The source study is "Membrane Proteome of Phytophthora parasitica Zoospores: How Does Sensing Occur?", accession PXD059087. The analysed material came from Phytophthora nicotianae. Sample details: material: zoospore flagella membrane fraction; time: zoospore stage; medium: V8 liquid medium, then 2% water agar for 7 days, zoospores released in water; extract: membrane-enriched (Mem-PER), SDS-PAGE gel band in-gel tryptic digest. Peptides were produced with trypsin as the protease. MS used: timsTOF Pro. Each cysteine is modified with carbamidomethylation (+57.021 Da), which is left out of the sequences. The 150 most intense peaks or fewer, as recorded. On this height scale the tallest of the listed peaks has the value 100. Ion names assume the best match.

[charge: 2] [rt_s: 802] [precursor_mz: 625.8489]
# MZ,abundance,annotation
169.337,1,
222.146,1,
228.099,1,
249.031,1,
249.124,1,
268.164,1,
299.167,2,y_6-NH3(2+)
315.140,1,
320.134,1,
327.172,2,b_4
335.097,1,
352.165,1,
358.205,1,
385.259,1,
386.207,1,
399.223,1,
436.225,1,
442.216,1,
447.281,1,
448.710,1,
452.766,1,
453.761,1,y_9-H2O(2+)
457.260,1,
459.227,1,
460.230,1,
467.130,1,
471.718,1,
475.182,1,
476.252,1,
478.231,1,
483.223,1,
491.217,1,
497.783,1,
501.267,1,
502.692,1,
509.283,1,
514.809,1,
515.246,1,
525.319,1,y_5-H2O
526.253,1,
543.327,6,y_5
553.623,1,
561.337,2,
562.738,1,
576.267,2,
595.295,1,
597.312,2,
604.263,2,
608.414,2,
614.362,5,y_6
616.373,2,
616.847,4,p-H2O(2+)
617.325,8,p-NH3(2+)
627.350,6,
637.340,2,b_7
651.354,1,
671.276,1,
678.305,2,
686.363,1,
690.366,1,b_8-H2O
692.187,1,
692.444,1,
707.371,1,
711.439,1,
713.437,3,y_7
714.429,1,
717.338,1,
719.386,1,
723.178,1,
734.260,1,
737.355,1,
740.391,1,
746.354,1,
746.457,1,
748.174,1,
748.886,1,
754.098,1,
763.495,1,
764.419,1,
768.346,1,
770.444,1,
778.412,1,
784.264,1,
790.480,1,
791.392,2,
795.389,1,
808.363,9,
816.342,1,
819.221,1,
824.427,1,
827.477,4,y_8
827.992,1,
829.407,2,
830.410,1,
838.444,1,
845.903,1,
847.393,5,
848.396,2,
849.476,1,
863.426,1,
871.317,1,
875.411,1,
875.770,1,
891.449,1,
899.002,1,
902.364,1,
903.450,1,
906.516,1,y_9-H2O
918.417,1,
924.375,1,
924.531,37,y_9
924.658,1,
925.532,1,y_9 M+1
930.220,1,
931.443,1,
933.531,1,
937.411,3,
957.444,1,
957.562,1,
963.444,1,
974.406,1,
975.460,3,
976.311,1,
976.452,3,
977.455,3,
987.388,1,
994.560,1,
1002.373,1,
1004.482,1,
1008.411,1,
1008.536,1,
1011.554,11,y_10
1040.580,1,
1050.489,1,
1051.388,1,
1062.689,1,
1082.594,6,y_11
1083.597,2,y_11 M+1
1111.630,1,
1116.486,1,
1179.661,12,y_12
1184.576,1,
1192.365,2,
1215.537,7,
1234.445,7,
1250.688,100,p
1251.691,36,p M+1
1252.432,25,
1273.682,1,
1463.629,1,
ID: APASPNVAPVATR
Confidence in the match: 99%
PTMs: none; Formula: C54H91N17O17; Error: +4.3 ppm; Intensity explained: 58%; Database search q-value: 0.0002; Stretches of unproven order: P9-R13